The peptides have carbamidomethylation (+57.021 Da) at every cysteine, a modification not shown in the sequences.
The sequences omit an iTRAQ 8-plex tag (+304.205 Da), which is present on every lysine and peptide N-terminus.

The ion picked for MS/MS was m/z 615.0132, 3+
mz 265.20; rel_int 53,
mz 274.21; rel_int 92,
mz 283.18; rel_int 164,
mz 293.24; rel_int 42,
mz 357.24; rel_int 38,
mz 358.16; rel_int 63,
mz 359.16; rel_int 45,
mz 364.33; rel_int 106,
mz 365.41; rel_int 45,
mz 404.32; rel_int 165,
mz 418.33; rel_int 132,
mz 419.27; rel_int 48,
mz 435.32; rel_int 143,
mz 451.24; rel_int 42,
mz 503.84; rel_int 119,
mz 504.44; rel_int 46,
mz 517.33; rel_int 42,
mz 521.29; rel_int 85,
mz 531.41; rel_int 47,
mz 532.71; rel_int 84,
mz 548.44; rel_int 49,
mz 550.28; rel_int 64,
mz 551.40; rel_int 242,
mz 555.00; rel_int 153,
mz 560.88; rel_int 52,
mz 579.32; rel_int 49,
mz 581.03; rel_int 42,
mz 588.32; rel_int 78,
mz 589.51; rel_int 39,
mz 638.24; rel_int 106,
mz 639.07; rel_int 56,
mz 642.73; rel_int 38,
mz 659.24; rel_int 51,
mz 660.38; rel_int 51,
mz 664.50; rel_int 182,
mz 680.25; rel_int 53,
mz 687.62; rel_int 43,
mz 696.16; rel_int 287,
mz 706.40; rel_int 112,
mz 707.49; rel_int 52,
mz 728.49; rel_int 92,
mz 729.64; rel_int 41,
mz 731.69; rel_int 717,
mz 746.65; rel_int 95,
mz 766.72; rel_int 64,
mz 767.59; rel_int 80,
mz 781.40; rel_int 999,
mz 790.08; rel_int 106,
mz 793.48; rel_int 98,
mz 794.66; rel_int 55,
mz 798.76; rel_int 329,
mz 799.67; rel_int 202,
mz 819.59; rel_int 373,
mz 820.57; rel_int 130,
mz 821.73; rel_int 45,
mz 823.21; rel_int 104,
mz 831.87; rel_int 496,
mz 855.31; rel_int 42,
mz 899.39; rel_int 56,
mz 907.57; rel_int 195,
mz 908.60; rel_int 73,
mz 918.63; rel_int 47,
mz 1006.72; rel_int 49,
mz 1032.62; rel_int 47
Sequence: M[Oxidation]LVRSPDCIK, good, 85%
Modified residues: oxidation on M1
Formula: C65[13C]14H139N21[15N]2O22S2
Calculated monoisotopic mass: 1842.0317 Da
Explained intensity: 13%
Measured neutral mass: 1842.018 Da
Explained peaks:
b2++ or y2++ 283.18
y1+ 451.24
b7-H2O++ 551.40
b3+ 664.50
y3-H2O+ 706.40
b5+ 907.57
b5+ M+1 908.60

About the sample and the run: The sample material stems from Rattus rattus. Peptides were generated by digestion with trypsin. Data were collected with CID fragmentation on LTQ Orbitrap Velos. The fragment scans are low resolution (about ±0.5 m/z).